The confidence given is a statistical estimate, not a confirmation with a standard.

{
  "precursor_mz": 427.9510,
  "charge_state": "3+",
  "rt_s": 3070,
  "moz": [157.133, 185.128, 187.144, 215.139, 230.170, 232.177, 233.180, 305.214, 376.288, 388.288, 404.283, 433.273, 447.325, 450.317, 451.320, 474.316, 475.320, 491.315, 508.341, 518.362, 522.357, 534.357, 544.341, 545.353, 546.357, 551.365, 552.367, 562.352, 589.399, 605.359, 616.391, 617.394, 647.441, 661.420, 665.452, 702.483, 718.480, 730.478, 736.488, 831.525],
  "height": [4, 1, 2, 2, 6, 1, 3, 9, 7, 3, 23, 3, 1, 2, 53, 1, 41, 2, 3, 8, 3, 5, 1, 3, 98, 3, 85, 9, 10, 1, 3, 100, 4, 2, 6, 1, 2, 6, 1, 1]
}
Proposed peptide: (+304.21)-VAAAITK(+304.21), tentative; else (+304.21)-VAAALTK(+304.21), doubtful
The I/L forms fit the peaks equally well.
Neutral mass: 1280.831 Da
Annotated peaks (best match):
ion	m/z
int. AI-CO	157.133
int. AI	185.128
int. IT-CO	187.144
int. IT	215.139
intact tag	305.214
a1	376.288
b1	404.283
a2	447.325
y1	451.320
b2	475.320
a3	518.362
y2-H2O	534.357
b3	546.357
y2	552.367
a4	589.399
b4	617.394
y3-H2O	647.441
y3	665.452
a5	702.483
y4-H2O	718.480
b5	730.478
y4	736.488
b6	831.525

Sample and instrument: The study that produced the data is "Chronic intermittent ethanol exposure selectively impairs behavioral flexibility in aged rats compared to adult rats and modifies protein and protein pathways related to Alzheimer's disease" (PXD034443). The sample was prepared from Rattus norvegicus. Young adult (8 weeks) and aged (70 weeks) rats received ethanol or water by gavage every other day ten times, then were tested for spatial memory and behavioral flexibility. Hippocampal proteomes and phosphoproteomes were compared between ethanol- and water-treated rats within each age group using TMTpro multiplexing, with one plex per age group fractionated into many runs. Recorded for this sample: material: hippocampus; time: young adult (8 weeks old at start); tmt mix: ethanol gavage and water gavage rats; fraction: 15. The sample was digested using trypsin. Spectra were acquired on Q Exactive HF.